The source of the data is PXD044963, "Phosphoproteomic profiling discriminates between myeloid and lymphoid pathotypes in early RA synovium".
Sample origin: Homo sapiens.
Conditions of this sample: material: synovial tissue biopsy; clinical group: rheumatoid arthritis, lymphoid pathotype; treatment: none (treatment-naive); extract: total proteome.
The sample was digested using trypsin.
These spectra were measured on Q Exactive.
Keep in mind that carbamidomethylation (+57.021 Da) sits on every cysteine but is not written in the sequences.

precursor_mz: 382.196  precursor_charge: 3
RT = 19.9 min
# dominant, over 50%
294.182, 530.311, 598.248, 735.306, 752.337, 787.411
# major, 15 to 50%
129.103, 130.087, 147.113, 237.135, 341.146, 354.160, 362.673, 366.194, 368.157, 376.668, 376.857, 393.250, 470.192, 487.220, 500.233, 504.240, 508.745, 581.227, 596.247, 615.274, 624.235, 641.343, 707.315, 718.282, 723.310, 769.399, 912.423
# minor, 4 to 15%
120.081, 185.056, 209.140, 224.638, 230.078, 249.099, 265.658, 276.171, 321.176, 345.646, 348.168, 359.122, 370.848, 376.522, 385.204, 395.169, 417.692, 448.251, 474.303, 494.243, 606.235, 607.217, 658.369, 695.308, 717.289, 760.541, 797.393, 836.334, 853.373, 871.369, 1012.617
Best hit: KDNEQHVFK
Reliability: 99%
Modifications: none | Molecular formula: C50H77N15O16 | Matched intensity: 68% | Backbone bonds with an ion: 7 of 8 | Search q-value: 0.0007
Marked peaks: 147.113 = y1 | 294.182 = y2 | 393.250 = y3 | 530.311 = y4 | 265.658 = y4++ | 658.369 = y5 | 787.411 = y6 | 508.745 = y8++ | 487.220 = b4 | 615.274 = b5 | 752.337 = b6 | 376.668 = b6++ | 129.103 = y1-H2O | 130.087 = y1-NH3 | 276.171 = y2-H2O | 641.343 = y5-NH3 | 321.176 = y5-NH3++ | 769.399 = y6-H2O | 385.204 = y6-H2O++ | 500.233 = y8-NH3++ | 341.146 = b3-NH3 | 470.192 = b4-NH3 | 598.248 = b5-NH3 | 735.306 = b6-NH3 | 368.157 = b6-NH3++ | 417.692 = b7-NH3++ | 376.522 = parent-NH3+++ | 209.140 = int(HV-CO) | 230.078 = int(DN) | 237.135 = int(HV) | 359.122 = int(DNE) | 395.169 = int(EQH) | 120.081 = imm F | 376.857 = parent-NH3+++ M+1